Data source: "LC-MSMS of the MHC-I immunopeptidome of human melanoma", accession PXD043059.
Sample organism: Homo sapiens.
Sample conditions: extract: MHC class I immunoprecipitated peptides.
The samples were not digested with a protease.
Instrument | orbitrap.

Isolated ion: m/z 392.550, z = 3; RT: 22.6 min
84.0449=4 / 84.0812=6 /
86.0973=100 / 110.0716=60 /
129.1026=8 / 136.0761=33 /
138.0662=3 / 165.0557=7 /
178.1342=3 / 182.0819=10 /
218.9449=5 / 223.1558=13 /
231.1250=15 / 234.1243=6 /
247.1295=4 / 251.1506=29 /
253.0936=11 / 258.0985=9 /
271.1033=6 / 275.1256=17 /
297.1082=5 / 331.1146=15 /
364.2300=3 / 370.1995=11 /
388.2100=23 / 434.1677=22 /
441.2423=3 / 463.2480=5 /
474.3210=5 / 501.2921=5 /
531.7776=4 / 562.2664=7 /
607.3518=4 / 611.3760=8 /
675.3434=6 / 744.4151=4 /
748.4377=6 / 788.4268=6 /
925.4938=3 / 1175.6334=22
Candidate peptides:
1) IHHIIKHDY: firm, 99%
Mods: none | Elemental formula: C55H82N16O13 | Monoisotopic mass: 1174.6247 Da | Backbone bonds with an ion: 8 of 8 | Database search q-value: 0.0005 | Protein match: Importin-7 (IPO7, O95373) | Organism: Homo sapiens | Observed mass: 1174.628 Da
Interpreted peaks:
84.0812 immonium K-NH3
86.0973 immonium L/I
110.0716 immonium H
136.0761 immonium Y
182.0819 y1
223.1558 a2
247.1295 internal HH-CO
251.1506 b2
253.0936 internal HD
275.1256 internal HH
297.1082 y2
370.1995 b3-H2O
388.2100 b3
434.1677 y3
463.2480 y7++
501.2921 b4
531.7776 y8++
562.2664 y4
675.3434 y5
788.4268 y6
925.4938 y7
1175.6334 precursor